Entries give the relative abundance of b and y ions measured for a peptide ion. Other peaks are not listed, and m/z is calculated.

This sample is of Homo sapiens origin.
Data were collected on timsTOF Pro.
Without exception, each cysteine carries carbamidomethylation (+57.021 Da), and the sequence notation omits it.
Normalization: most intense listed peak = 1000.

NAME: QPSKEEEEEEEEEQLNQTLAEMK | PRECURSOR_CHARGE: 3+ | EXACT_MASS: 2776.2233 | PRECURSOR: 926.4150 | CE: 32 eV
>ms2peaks
mz: 407.196 relInt: 471 assignment: y3, mz: 478.233 relInt: 651 assignment: y4, mz: 543.733 relInt: 466 assignment: b9++, mz: 588.308 relInt: 1000 assignment: y10++, mz: 591.317 relInt: 196 assignment: y5,
mz: 652.829 relInt: 492 assignment: y11++, mz: 672.776 relInt: 767 assignment: b11++, mz: 692.365 relInt: 502 assignment: y6, mz: 781.872 relInt: 661 assignment: y13++, mz: 801.818 relInt: 439 assignment: b13++,
mz: 828.373 relInt: 169 assignment: b7, mz: 846.393 relInt: 434 assignment: y14++, mz: 865.847 relInt: 476 assignment: b14++, mz: 922.389 relInt: 502 assignment: b15++, mz: 934.466 relInt: 233 assignment: y8,
mz: 1047.550 relInt: 339 assignment: y9, mz: 1175.609 relInt: 222 assignment: y10, mz: 1186.025 relInt: 466 assignment: b20++, mz: 1250.546 relInt: 545 assignment: b21++, mz: 1316.066 relInt: 524 assignment: b22++,
mz: 1344.544 relInt: 243 assignment: b11, mz: 1433.694 relInt: 159 assignment: y12

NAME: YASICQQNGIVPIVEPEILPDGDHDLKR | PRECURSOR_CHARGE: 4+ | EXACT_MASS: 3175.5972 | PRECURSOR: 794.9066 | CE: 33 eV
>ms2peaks
mz: 235.108 relInt: 228 assignment: b2, mz: 322.140 relInt: 227 assignment: b3, mz: 334.696 relInt: 173 assignment: y5++, mz: 416.298 relInt: 234 assignment: y3, mz: 420.720 relInt: 318 assignment: y7++,
mz: 435.224 relInt: 174 assignment: b4, mz: 478.233 relInt: 90 assignment: y8++, mz: 526.760 relInt: 367 assignment: y9++, mz: 531.325 relInt: 76 assignment: y4, mz: 583.302 relInt: 77 assignment: y10++,
mz: 595.254 relInt: 185 assignment: b5, mz: 639.844 relInt: 138 assignment: y11++, mz: 668.384 relInt: 107 assignment: y5, mz: 704.365 relInt: 133 assignment: y12++, mz: 723.313 relInt: 48 assignment: b6,
mz: 752.891 relInt: 281 assignment: y13++, mz: 783.411 relInt: 44 assignment: y6, mz: 817.413 relInt: 177 assignment: y14++, mz: 840.432 relInt: 48 assignment: y7, mz: 851.372 relInt: 56 assignment: b7,
mz: 866.947 relInt: 158 assignment: y15++, mz: 923.489 relInt: 115 assignment: y16++, mz: 955.459 relInt: 66 assignment: y8, mz: 965.415 relInt: 85 assignment: b8, mz: 972.015 relInt: 1000 assignment: y17++,
mz: 1021.549 relInt: 268 assignment: y18++, mz: 1022.436 relInt: 264 assignment: b9, mz: 1052.512 relInt: 176 assignment: y9, mz: 1078.092 relInt: 137 assignment: y19++, mz: 1106.602 relInt: 85 assignment: y20++,
mz: 1135.520 relInt: 247 assignment: b10, mz: 1163.624 relInt: 159 assignment: y21++, mz: 1165.596 relInt: 62 assignment: y10, mz: 1234.589 relInt: 297 assignment: b11, mz: 1278.680 relInt: 89 assignment: y11,
mz: 1504.775 relInt: 60 assignment: y13

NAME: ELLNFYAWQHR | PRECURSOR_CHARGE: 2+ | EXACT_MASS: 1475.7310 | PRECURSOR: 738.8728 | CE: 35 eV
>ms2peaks
mz: 243.134 relInt: 620 assignment: b2, mz: 312.178 relInt: 1000 assignment: y2, mz: 356.218 relInt: 550 assignment: b3, mz: 440.236 relInt: 884 assignment: y3, mz: 470.261 relInt: 674 assignment: b4,
mz: 617.329 relInt: 512 assignment: b5, mz: 626.316 relInt: 628 assignment: y4, mz: 697.353 relInt: 78 assignment: y5, mz: 860.416 relInt: 961 assignment: y6, mz: 1007.485 relInt: 860 assignment: y7,
mz: 1037.509 relInt: 465 assignment: b8, mz: 1121.528 relInt: 659 assignment: y8, mz: 1302.627 relInt: 256 assignment: b10